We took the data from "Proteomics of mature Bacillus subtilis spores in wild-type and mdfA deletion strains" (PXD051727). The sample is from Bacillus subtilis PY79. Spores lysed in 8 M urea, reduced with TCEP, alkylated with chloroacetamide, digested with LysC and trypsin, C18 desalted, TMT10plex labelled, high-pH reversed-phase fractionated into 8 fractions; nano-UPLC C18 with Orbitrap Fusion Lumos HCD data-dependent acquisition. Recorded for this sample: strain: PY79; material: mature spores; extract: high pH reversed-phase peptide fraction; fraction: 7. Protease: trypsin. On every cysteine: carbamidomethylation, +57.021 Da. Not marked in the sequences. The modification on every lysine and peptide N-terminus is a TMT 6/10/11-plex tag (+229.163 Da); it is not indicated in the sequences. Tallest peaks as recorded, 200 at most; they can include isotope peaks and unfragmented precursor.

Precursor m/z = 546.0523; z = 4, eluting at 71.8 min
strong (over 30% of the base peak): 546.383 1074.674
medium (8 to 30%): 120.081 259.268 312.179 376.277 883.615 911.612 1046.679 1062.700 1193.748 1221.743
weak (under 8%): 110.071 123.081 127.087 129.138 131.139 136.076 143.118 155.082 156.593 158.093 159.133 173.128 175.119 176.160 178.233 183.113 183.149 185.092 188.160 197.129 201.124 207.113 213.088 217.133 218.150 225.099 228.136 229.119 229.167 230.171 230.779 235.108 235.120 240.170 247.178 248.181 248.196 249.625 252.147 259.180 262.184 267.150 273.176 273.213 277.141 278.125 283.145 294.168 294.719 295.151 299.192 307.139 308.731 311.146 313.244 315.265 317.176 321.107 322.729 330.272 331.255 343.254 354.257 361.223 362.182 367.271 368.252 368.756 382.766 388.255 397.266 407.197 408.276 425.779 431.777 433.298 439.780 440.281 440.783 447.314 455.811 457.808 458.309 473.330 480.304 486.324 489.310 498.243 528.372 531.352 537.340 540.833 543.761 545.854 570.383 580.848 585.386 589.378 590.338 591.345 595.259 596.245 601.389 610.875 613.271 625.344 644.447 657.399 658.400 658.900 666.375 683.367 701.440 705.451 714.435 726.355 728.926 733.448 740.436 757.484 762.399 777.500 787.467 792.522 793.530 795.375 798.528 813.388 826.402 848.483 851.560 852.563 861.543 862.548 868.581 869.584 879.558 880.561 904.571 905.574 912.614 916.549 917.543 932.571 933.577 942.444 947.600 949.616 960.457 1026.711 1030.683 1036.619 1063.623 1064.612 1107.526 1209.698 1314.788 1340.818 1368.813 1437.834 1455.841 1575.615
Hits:
  GKPGIYFFSLDADHR (0.99)
Modified residues: only the fixed ones
Molecular formula: C96[13C]8H155N23[15N]2O26
Calculated mass: 2180.1784 Da
Mass error: +0.8 ppm
Share of listed intensity explained: 47%
Cleavages seen: 11 of 14
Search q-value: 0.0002
Protein match: Uncharacterized protein YqjF (yqjF, P54543)
Species: Bacillus subtilis
Measured neutral mass: 2180.180 Da
Fragment assignments:
- imm. H, 110.071
- imm. F, 120.081
- internal PG-CO, 127.087
- reporter, 129.138
- reporter, 131.139
- imm. Y, 136.076
- internal PG, 155.082
- y2++, 156.593
- y1-NH3, 158.093
- internal SL-CO, 173.128
- y1, 175.119
- internal SL-H2O, 183.113
- internal SL, 201.124
- internal FS-CO, 207.113
- internal LD, 229.119
- whole tag, 230.171
- internal FS, 235.108
- y4++, 249.625
- y2-H2O, 294.168
- y2-NH3, 295.151
- y5++, 307.139
- y2, 312.179
- b2++, 322.729
- y7++, 407.197
- y4, 498.243
- y5-H2O, 595.259
- y5-NH3, 596.245
- y5, 613.271
- b2, 644.447
- y6, 726.355
- y7-H2O, 795.375
- b4, 798.528
- y7, 813.388
- a5, 883.615
- b5, 911.612
- b5 isotope, 912.614
- y8-H2O, 942.444
- y8, 960.457
- a6, 1046.679
- b6, 1074.674
- y9, 1107.526
- a7, 1193.748
- b7, 1221.743
- a8, 1340.818
- b8, 1368.813
- b9-H2O, 1437.834
- b9, 1455.841